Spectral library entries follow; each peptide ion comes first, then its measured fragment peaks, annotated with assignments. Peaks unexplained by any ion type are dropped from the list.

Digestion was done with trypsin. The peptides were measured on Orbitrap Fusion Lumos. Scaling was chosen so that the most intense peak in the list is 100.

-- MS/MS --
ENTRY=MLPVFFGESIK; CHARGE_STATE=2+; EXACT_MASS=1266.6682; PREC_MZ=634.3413
Peak m/z	INTENSITY	label
104.053	6	immonium M
120.081	2	immonium F
129.102	2	y1-H2O
130.086	2	y1-NH3
147.113	5	y1
169.133	53	int. PV-CO
197.128	29	int. PV
217.137	55	a2
245.130	9	b2
260.197	1	y2
267.149	1	y5++
274.104	1	int. GES
295.143	3	int. FF
334.138	2	int. FGE
344.197	11	int. PVF
347.228	8	y3
352.166	1	int. FFG
421.172	2	int. FGES
476.273	3	y4
481.205	3	int. FFGE
491.268	2	int. PVFF
533.292	18	y5
677.332	6	int. PVFFGE
680.359	25	y6
809.425	3	y7-H2O
827.428	100	y7
926.497	28	y8
1005.540	2	y9-H2O
1023.549	81	y9
Confidence in the match: 99%

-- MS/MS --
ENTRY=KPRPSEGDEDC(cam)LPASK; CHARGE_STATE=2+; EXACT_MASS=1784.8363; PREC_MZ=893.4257
Peak m/z	INTENSITY	label
129.102	6	y1-H2O
130.086	2	y1-NH3
147.113	2	y1
216.134	9	y2-H2O
234.144	21	y2
256.129	6	int. PAS
305.183	2	y3
382.252	3	b3
384.225	6	y4-H2O
402.234	51	y4
556.247	3	b10++
675.351	4	y6
692.809	7	b12++
741.341	3	b13++
867.431	10	b8
1111.501	14	b10
1271.528	18	b11
1785.834	100	prec
Confidence in the match: 99%

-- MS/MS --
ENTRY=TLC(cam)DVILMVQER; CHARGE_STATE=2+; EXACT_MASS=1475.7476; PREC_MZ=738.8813
Peak m/z	INTENSITY	label
101.070	3	immonium Q
133.043	25	immonium C(cam)
175.119	17	y1
185.164	2	int. VI-CO
187.144	63	a2
213.160	2	int. VI
215.139	15	b2
228.133	3	int. VQ
274.120	3	int. LC(cam)
276.064	37	int. C(cam)D
287.136	2	y2-NH3
304.160	3	y2
375.131	29	int. C(cam)DV
389.146	6	int. LC(cam)D
415.195	4	y3-NH3
432.219	12	y3
472.187	3	b4-H2O
488.218	9	int. LC(cam)DV
490.196	13	b4
514.259	3	y4-NH3
531.287	21	y4
561.270	4	a5
571.253	7	b5-H2O
589.267	5	b5
645.305	2	y5-NH3
662.328	47	y5
684.334	3	b6-H2O
775.411	82	y6
797.421	2	b7-H2O
888.494	100	y7
987.560	32	y8
1102.589	49	y9
1262.618	56	y10
Confidence in the match: 99%